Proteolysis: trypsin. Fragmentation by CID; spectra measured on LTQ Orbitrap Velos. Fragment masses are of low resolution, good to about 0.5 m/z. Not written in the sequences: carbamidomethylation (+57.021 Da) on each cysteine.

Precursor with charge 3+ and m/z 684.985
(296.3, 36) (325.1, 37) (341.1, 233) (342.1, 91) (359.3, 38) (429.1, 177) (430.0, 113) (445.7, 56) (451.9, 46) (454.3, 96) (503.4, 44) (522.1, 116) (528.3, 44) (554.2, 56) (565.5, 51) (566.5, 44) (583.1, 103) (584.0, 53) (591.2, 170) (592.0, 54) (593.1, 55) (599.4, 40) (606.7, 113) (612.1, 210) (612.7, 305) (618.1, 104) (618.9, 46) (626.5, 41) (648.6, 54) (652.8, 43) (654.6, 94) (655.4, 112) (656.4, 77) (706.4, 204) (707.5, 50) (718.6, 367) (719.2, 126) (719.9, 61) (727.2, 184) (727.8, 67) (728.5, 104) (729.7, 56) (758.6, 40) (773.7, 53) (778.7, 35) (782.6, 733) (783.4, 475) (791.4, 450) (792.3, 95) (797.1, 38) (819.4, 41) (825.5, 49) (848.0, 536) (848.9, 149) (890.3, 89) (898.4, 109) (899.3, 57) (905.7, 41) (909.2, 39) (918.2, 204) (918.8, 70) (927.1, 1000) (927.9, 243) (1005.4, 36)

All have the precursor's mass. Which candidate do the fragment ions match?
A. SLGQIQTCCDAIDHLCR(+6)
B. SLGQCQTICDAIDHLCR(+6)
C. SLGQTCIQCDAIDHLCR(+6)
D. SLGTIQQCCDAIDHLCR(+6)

D
Matched b and y ions stand at 14 for A, 13 for B, 14 for C and 18 for D.

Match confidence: near certain, 99%
Fragment matches: 341.1 y2, 359.3 b4, 454.3 y3, 503.4 y8++, 591.2 y4, 592.0 y4 iso1, 618.1 b11++, 706.4 y5, 707.5 y5 iso1, 727.2 y11++, 728.5 b7, 791.4 y12++, 819.4 y6, 848.0 y13++, 890.3 y7, 898.4 y14++, 927.1 y15++, 1005.4 y8